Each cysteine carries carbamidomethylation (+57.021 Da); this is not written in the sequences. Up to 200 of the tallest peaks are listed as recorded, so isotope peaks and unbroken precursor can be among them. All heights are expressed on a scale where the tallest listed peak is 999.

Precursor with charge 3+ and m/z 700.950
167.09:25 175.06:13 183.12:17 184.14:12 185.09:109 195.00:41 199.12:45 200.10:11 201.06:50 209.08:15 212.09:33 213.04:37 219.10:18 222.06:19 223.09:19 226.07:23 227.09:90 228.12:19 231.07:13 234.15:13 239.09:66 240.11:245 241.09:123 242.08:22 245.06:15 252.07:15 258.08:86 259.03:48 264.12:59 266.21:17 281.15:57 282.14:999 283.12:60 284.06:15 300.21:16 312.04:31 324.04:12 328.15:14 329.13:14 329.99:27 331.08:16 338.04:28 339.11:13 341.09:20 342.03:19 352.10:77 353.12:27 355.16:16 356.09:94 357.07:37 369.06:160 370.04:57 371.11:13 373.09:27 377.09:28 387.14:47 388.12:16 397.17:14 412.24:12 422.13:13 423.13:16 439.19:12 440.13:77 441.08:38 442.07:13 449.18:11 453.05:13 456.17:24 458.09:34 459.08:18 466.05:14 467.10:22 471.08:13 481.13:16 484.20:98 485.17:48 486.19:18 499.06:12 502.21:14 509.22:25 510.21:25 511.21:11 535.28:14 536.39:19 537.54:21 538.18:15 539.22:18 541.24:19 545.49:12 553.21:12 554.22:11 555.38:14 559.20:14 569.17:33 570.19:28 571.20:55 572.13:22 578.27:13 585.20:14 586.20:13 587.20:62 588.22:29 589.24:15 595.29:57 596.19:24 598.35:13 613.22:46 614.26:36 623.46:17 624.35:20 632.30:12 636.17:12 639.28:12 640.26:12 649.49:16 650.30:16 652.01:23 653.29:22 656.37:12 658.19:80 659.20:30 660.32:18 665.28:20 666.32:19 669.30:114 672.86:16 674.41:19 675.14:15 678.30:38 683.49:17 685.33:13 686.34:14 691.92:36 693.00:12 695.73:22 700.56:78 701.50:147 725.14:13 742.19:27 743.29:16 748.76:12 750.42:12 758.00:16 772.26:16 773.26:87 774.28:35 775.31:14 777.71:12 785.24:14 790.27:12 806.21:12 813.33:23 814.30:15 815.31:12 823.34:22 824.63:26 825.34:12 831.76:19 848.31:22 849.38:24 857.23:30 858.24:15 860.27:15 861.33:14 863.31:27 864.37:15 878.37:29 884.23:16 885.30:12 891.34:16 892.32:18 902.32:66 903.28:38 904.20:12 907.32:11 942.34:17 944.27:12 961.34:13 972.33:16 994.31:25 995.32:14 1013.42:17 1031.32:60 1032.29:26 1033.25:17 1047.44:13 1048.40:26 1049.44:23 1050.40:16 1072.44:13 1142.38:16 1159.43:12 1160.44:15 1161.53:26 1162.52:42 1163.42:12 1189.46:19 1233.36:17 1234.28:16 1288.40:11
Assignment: EQEAEPEEQEEDSSSDPR(+10.01)
Chance of being right: 99%
Calculated monoisotopic mass: 2099.8279 Da; Cleavages seen: 13 of 17; Order not shown by the fragments: E1-Q2, P6-E7, E8-Q9, S15-D16
Fragment matches: 167.09 (y1-18); 185.09 (y1); 240.11 (b2-18); 258.08 (b2); 264.12 (y2-18); 282.14 (y2); 369.06 (b3-18); 387.14 (b3); 388.12 (b3 isotope); 440.13 (b4-18); 458.09 (b4); 484.20 (y4); 569.17 (b5-18); 571.20 (y5); 572.13 (y5 isotope); 587.20 (b5); 588.22 (b5 isotope); 658.19 (y6); 659.20 (y6 isotope); 773.26 (y7); 774.28 (y7 isotope); 813.33 (b7); 814.30 (b7 isotope); 902.32 (y8); 903.28 (y8 isotope); 1031.32 (y9); 1032.29 (y9 isotope)

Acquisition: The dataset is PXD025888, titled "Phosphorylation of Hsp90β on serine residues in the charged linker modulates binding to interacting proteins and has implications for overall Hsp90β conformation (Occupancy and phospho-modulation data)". The sample analysed here came from Homo sapiens. The spectra were recorded on Orbitrap Fusion. MS2 resolution: low (0.5 m/z tolerance).